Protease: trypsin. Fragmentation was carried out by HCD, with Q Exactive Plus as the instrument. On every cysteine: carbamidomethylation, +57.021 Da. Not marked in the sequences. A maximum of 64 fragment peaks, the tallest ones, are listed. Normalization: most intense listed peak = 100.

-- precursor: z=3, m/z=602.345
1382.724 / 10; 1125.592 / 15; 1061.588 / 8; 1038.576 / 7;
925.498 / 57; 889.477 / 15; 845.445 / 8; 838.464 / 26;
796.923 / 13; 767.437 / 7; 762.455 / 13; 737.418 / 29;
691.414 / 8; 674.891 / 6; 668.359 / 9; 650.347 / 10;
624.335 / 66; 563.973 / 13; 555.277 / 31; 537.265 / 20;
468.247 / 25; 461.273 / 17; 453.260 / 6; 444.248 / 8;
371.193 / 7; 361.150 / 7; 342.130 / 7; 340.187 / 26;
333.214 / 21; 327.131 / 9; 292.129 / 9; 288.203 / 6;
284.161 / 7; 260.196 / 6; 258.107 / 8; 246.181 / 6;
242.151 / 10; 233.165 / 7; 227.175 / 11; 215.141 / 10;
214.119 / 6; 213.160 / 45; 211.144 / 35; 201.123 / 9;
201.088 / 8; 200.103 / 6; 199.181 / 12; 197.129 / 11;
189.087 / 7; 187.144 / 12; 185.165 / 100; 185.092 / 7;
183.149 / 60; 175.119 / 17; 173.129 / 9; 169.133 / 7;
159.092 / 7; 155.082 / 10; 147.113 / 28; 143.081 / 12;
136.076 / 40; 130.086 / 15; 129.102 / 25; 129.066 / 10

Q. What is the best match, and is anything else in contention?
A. VLPIEQSLSTLYQSVK
Confidence: almost certain, 99%
Other candidates: n/a

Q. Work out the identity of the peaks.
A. y1 at 147.113, y2 at 246.181, y3 at 333.214, y4 at 461.273, y5 at 624.335, y6 at 737.418, y7 at 838.464, y8 at 925.498, y9 at 1038.576, y12 at 1382.724, y14 2+ at 796.923, b2 at 213.160, b7 at 767.437, y1-H2O at 129.102, y1-NH3 at 130.086, y4-NH3 at 444.248, a2 at 185.165, internal SL-CO at 173.129, internal LP-CO at 183.149, internal TL-CO at 187.144, internal ST at 189.087, internal TL-H2O at 197.129, internal SL at 201.123, internal LP at 211.144, internal TL at 215.141, internal EQ at 258.107, internal YQ at 292.129, internal PIE at 340.187, internal IEQ at 371.193, internal PIEQ at 468.247, internal PIEQS at 555.277, internal PIEQSL at 668.359, immonium Y at 136.076

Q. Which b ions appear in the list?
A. b2 and b7.

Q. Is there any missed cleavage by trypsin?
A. Missed cleavages: none.

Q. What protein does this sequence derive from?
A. Prominin-1 (PROM1, O43490), residues 685 to 700.